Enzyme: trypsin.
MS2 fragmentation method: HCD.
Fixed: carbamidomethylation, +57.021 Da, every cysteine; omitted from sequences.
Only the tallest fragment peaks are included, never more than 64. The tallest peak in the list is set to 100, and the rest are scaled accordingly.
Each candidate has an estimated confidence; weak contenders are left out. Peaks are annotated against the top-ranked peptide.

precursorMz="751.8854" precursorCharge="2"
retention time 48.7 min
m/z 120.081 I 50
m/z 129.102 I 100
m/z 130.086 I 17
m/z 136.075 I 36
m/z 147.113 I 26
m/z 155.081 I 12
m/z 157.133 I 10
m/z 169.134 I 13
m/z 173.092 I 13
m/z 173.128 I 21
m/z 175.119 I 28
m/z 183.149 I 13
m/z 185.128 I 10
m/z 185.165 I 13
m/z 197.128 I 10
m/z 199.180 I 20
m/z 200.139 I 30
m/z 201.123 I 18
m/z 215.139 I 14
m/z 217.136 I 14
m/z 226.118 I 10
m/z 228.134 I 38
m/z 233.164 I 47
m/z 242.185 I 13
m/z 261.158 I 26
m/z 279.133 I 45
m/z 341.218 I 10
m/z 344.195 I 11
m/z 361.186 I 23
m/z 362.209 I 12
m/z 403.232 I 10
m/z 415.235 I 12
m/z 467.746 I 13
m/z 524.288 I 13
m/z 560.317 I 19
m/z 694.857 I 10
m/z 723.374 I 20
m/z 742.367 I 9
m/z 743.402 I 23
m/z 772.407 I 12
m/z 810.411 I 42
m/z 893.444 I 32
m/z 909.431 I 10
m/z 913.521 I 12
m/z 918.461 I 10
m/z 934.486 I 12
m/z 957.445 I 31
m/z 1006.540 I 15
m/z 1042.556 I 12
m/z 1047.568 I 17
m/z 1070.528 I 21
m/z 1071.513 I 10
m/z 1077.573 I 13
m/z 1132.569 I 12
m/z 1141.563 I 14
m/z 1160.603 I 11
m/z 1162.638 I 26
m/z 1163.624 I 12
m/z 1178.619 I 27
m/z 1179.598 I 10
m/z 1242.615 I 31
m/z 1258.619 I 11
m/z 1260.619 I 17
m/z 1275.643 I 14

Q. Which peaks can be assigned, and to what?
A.
- y1 +R, 175.119
- y5, 560.317
- y6 +Y, 723.374
- y7 +S, 810.411
- y8 +M[+15.9949], 957.445
- y9 +L, 1070.528
- y10 +A, 1141.563
- y11 +T, 1242.615
- b2 +FI, 261.158
- b3 +T, 362.209
- y8-CH4SO, 893.444
- y10-CH4SO, 1077.573
- y11-CH4SO, 1178.619
- b3-H2O, 344.195
- b4-H2O, 415.235
- a2, 233.164
- imm F, 120.081
- imm Y, 136.075

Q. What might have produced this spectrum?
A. FITALM[+15.9949]SYGSIQR, near certain

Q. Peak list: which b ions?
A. b2 and b3.

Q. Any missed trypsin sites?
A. No.

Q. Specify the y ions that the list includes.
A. y1, y5, y6, y7, y8, y9, y10 and y11.